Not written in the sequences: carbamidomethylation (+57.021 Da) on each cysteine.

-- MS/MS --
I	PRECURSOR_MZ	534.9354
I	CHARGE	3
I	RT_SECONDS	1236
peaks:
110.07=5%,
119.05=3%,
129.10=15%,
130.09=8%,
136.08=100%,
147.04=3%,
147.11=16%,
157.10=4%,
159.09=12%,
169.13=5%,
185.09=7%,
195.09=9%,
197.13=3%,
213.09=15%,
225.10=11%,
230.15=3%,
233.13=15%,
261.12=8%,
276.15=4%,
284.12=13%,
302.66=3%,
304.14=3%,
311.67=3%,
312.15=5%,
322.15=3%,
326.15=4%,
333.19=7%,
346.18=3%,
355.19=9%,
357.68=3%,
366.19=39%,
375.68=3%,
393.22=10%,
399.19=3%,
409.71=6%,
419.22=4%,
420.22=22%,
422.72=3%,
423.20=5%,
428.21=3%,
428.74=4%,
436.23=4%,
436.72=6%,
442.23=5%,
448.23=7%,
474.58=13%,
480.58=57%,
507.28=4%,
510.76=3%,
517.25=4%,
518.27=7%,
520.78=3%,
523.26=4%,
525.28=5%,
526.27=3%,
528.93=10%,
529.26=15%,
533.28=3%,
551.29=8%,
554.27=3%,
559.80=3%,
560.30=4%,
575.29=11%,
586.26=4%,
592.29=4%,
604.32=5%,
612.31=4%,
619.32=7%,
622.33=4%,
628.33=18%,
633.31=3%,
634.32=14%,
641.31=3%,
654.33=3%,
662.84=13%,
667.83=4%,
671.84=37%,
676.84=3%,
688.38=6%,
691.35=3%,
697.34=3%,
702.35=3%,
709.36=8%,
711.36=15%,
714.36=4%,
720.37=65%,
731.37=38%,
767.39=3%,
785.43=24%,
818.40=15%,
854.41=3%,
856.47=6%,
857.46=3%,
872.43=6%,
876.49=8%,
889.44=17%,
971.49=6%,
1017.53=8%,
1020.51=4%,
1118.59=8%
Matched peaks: y1 (147.11); y2 (333.19); y3 (420.22); y5 (634.32); y6 (731.37); y6 2+ (366.19); y7 (818.40); y7 2+ (409.71); y8 (889.44); y9 (1017.53); y10 (1118.59); y10 2+ (559.80); y11 2+ (628.33); y11 3+ (419.22); y12 2+ (671.84); y12 3+ (448.23); y13 2+ (720.37); y13 3+ (480.58); b2 (261.12); b5 (586.26); b6 (714.36); b6 2+ (357.68); b8 (872.43); b8 2+ (436.72); b11 2+ (592.29); y1-H2O (129.10); y1-NH3 (130.09); y11-H2O 2+ (619.32); y12-H2O 2+ (662.84); y13-H2O 2+ (711.36); b7-H2O (767.39); b8-H2O (854.41); a2 (233.13); precursor-H2O 3+ (528.93); precursor-NH3 3+ (529.26); int(PS-CO) (157.10); int(PV-CO) (169.13); int(PS) (185.09); int(PV) (197.13); int(SH) (225.10); int(TK) (230.15); int(PSH-H2O) (304.14); int(PVD) (312.15); int(PSH) (322.15); int(SHT) (326.15); int(SPVD) (399.19); int(PSHT) (423.20); int(PSHTK) (551.29); int(PSHTKA) (622.33); imm(H) (110.07); imm(Y) (136.08); imm(W) (159.09); y10 2+ isotope (560.30)
Peptide candidates:
* YPSHTKASPVDSWK [confident, 99%]
Calculated mass: 1601.7838 Da
Precursor error: +0.4 ppm
Bonds covered: 12 of 13

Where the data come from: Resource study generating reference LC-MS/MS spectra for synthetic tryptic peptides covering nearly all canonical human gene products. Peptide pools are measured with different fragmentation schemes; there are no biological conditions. Conditions of this sample: run type: standard. Spectra were acquired by HCD fragmentation. Sample: chemically synthesised peptides.